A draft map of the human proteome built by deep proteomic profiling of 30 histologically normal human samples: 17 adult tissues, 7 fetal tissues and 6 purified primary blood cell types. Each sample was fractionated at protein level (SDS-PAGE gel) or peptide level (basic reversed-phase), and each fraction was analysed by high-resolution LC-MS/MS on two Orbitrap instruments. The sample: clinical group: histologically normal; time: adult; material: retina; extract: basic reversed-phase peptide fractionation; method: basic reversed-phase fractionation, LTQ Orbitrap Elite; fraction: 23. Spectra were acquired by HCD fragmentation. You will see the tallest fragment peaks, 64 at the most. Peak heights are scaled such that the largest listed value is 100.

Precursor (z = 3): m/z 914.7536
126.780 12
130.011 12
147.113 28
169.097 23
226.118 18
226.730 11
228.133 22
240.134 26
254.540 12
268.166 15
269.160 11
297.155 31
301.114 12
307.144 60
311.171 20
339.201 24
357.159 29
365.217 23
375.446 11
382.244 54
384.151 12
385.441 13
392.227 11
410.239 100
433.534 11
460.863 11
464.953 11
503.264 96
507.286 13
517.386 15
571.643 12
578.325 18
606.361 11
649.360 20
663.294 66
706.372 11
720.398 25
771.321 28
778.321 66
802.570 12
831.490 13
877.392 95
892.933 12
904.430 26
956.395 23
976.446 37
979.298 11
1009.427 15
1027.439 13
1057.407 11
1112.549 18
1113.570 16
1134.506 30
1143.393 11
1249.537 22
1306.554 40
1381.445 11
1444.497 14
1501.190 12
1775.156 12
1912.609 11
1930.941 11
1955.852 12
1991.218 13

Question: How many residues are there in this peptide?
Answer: 30 amino acid residues.

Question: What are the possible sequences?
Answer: LGPAAPAAANSSGDGGAAGDGTVVDC(cam)PVC(cam)K (99%)

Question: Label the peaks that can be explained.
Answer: y1 at 147.113 | internal PA at 169.097 | internal GPA at 226.118 | internal PAA at 240.134 | b3 at 268.166 | internal GPAA at 297.155 | internal DGGA at 301.114 | y2 at 307.144 | internal AAPA at 311.171 | b4 at 339.201 | internal C(cam)PV at 357.159 | a5 at 382.244 | b5-H2O at 392.227 | b5 at 410.239 | y4 at 503.264 | b6 at 507.286 | b7 at 578.325 | b8 at 649.360 | y5 at 663.294 | b9 at 720.398 | y6 at 778.321 | y7 at 877.392 | y8 at 976.446 | y10 at 1134.506 | y11 at 1249.537 | y12 at 1306.554